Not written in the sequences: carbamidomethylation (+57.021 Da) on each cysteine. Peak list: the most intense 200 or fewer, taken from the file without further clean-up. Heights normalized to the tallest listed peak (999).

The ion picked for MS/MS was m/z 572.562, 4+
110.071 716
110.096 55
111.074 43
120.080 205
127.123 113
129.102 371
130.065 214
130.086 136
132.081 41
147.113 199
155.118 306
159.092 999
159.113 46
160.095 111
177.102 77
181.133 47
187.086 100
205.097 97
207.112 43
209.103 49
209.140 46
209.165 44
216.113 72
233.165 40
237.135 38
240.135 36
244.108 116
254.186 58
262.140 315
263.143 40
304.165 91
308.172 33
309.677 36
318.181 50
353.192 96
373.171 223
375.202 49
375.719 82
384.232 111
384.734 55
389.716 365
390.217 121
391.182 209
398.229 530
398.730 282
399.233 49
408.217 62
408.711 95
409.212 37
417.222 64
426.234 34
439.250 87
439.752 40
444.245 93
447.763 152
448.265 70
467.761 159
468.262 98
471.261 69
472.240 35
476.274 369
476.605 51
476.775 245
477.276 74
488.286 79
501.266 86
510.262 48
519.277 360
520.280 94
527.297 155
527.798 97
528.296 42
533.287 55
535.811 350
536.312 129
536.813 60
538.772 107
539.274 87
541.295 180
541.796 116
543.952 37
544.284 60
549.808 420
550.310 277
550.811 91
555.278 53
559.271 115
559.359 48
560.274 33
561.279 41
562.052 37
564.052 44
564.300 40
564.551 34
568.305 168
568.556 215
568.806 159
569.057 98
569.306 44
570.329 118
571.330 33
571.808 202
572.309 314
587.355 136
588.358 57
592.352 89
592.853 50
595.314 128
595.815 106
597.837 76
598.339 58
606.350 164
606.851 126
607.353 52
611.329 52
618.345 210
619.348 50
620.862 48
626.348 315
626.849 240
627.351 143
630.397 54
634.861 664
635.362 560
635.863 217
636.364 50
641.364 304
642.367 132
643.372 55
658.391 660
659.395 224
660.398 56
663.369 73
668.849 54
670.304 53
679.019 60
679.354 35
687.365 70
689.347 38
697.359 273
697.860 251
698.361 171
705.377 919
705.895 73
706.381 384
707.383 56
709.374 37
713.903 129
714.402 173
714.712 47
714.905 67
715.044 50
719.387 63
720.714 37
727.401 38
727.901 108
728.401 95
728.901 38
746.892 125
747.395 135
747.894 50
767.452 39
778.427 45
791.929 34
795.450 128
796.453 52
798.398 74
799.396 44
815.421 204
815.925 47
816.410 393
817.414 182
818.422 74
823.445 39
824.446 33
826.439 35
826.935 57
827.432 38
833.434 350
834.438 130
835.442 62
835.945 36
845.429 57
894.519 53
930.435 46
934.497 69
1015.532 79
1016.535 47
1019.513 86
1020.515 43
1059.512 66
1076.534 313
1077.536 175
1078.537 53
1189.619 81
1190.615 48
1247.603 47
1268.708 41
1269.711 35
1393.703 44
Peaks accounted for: 147.113 y1, 262.140 y2, 391.182 y3, 519.277 y4, 618.345 y5, 309.677 y5++, 705.377 y6, 353.192 y6++, 833.434 y7, 417.222 y7++, 1019.513 y8, 510.262 y8++, 1076.534 y9, 538.772 y9++, 1189.619 y10, 595.314 y10++, 668.849 y11++, 1393.703 y12, 697.359 y12++, 746.892 y13++, 815.421 y14++, 543.952 y14+++, 155.118 b1, 254.186 b2, 488.286 b4, 587.355 b5, 658.391 b6, 795.450 b7, 398.229 b7++, 894.519 b8, 447.763 b8++, 476.274 b9++, 549.808 b10++, 606.350 b11++, 1268.708 b12, 634.861 b12++, 727.901 b13++, 791.929 b14++, 129.102 y1-H2O, 130.086 y1-NH3, 373.171 y3-H2O, 187.086 y3-H2O++, 501.266 y4-H2O, 687.365 y6-H2O, 816.410 y7-NH3, 408.217 y7-H2O++, 408.711 y7-NH3++, 1059.512 y9-NH3, 471.261 b4-NH3, 570.329 b5-NH3, 641.364 b6-NH3, 778.427 b7-NH3, 389.716 b7-NH3++, 439.250 b8-NH3++, 467.761 b9-NH3++, 541.295 b10-NH3++, 597.837 b11-NH3++, 626.348 b12-NH3++, 719.387 b13-NH3++, 826.439 b15-H2O++, 826.935 b15-NH3++, 127.123 a1, 559.359 a5, 630.397 a6, 767.452 a7, 568.305 parent-NH3++++, 177.102 int GF-CO, 205.097 int GF, 209.103 int AH, 209.140 int HV-CO, 216.113 int GW-CO, 237.135 int HV, 244.108 int GW, 304.165 int VGF, 308.172 int VAH, 318.181 int FVA, 375.202 int GFLG, 444.245 int SVKE, 472.240 int VKED, 110.071 imm. H, 120.080 imm. F, 159.092 imm. W, 111.074 imm. H isotope, 160.095 imm. W isotope, 263.143 y2 isotope, 390.217 b7-NH3++ isotope, 398.730 b7++ isotope, 399.233 b7++ 2nd isotope, 409.212 y7-NH3++ isotope, 439.752 b8-NH3++ isotope, 448.265 b8++ isotope, 468.262 b9-NH3++ isotope, 476.775 b9++ isotope, 477.276 b9++ 2nd isotope, 520.280 y4 isotope, 539.274 y9++ isotope, 541.796 b10-NH3++ isotope, 544.284 y14+++ isotope, 550.310 b10++ isotope, 550.811 b10++ 2nd isotope, 568.556 parent-NH3++++ isotope, 568.806 parent-NH3++++ 2nd isotope, 569.057 parent-NH3++++ 3rd isotope, 571.330 b5-NH3 isotope, 588.358 b5 isotope, 595.815 y10++ isotope, 598.339 b11-NH3++ isotope, 606.851 b11++ isotope, 607.353 b11++ 2nd isotope, 619.348 y5 isotope, 626.849 b12-NH3++ isotope, 627.351 b12-NH3++ 2nd isotope, 635.362 b12++ isotope, 635.863 b12++ 2nd isotope, 636.364 b12++ 3rd isotope, 642.367 b6-NH3 isotope, 643.372 b6-NH3 2nd isotope, 659.395 b6 isotope, 660.398 b6 2nd isotope, 697.860 y12++ isotope, 698.361 y12++ 2nd isotope, 706.381 y6 isotope, 707.383 y6 2nd isotope, 728.401 b13++ isotope, 728.901 b13++ 2nd isotope, 747.395 y13++ isotope, 747.894 y13++ 2nd isotope, 796.453 b7 isotope, 815.925 y14++ isotope, 817.414 y7-NH3 isotope, 818.422 y7-NH3 2nd isotope, 827.432 b15-NH3++ isotope, 834.438 y7 isotope, 835.442 y7 2nd isotope, 1020.515 y8 isotope, 1077.536 y9 isotope, 1078.537 y9 2nd isotope, 1190.615 y10 isotope, 1269.711 b12 isotope
Likeliest peptide: (+26.02)-KVSFVAHVGFLGWQSVKEDK (confidence 0.90)
Theoretical neutral mass: 2286.2161 Da
Intensity explained: 83%
Bonds covered: 18 of 19
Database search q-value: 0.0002
Measured neutral mass: 2286.219 Da

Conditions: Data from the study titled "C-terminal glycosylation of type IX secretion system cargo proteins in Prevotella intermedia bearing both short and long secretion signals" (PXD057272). The material is from Prevotella intermedia ATCC 25611 = DSM 20706. Sample details: strain: ATCC 25611; medium: brain-heart infusion and tryptic soy broth with hemin, vitamin K and cysteine; time: 24 h growth. Enzyme: trypsin. Data acquired on Orbitrap Fusion Lumos.